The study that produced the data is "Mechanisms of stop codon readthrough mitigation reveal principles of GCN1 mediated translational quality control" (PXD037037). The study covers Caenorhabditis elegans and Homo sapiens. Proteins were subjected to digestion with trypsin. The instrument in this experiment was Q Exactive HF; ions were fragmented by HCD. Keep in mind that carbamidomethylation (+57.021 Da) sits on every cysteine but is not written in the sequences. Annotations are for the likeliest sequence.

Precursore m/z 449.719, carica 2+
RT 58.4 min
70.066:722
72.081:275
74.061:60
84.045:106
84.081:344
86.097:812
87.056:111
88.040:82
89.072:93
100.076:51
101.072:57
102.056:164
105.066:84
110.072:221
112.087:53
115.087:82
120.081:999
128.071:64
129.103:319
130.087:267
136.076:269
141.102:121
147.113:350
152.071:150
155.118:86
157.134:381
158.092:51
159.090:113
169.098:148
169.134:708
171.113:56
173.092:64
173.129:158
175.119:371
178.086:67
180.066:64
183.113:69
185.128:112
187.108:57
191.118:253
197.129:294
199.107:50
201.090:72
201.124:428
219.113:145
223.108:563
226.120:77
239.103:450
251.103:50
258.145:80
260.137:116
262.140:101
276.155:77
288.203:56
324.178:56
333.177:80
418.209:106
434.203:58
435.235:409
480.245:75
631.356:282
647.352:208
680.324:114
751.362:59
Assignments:
147.113 y1+ +K
262.140 y2+ +D
333.177 y3+ +A
480.245 y4+ +F
680.324 y6+ +AE
751.362 y7+ +A
219.113 b2+ +FA
129.103 y1-H2O+
130.087 y1-NH3+
191.118 a2+
84.045 imm(E-H2O)
84.081 imm(K-NH3)
88.040 imm(D)
102.056 imm(E)
120.081 imm(F)
ID: FAAEFADK (firm)
Molecular formula: C42H59N9O13
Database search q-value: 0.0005
From protein: Multifunctional protein pyr-1 (pyr-1, Q18990)
Position in protein: 1556-1563
Protein's organism: Caenorhabditis elegans
Observed mass: 897.423 Da